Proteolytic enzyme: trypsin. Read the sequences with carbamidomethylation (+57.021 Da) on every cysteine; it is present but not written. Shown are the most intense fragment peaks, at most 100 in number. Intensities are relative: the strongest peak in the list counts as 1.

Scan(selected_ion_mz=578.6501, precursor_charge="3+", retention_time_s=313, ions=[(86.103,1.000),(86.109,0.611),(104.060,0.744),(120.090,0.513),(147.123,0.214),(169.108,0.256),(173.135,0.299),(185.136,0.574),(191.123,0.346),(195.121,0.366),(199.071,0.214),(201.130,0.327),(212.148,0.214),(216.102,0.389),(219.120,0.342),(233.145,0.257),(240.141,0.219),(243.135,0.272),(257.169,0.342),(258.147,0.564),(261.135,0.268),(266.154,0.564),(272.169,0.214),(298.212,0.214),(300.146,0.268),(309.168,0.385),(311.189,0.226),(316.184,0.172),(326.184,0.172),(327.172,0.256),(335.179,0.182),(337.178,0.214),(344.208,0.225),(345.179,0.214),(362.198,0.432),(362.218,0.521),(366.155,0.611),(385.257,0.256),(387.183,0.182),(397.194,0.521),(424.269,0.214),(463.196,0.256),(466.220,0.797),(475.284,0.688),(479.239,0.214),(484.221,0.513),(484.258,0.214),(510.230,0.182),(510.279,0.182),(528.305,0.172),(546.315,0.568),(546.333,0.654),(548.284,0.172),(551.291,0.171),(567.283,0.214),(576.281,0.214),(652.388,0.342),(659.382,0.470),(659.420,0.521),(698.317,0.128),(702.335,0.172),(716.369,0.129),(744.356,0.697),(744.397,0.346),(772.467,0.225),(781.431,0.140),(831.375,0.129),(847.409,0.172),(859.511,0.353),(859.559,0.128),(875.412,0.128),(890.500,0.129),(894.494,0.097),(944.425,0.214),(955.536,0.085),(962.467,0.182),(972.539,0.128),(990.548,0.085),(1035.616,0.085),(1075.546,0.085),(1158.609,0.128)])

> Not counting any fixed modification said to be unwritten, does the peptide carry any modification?
The answer is yes: oxidation on M3.

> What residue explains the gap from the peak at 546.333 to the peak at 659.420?
For a gap of 113.087, the match is leucine or isoleucine (L/I), with residue mass 113.084.

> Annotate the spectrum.
* 191.123 = a(2)
* 219.120 = b(2)
* 258.147 = y(2)-NH3
* 298.212 = internal LIA
* 345.179 = y(3)-NH3
* 362.198 = y(3)
* 366.155 = b(3)
* 397.194 = internal PPAM
* 475.284 = y(4)
* 479.239 = b(4)
* 484.221 = internal PPAMS
* 528.305 = y(5)-H2O
* 546.333 = y(5)
* 548.284 = a(5)
* 576.281 = b(5)
* 659.420 = y(6)
* 716.369 = a(7)
* 744.356 = b(7)
* 772.467 = y(7)
* 847.409 = a(8)
* 859.511 = y(8)
* 875.412 = b(8)
* 944.425 = b(9)-H2O
* 962.467 = b(9)
* 972.539 = y(9)-H2O
* 990.548 = y(9)
* 1075.546 = b(10)
* 1158.609 = y(11)

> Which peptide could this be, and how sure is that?
AFM[Oxidation]LPPAMSLIALSQK
Probability correct: 0.99
Other contenders: n/a

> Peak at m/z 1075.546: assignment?
The annotation at m/z 1075.546 is b(10), which stands for the first 10 residues (AFMLPPAMSL), charge 1+.

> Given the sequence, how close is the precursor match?
From the calculated m/z, 578.6491, an error of +1.7 ppm follows.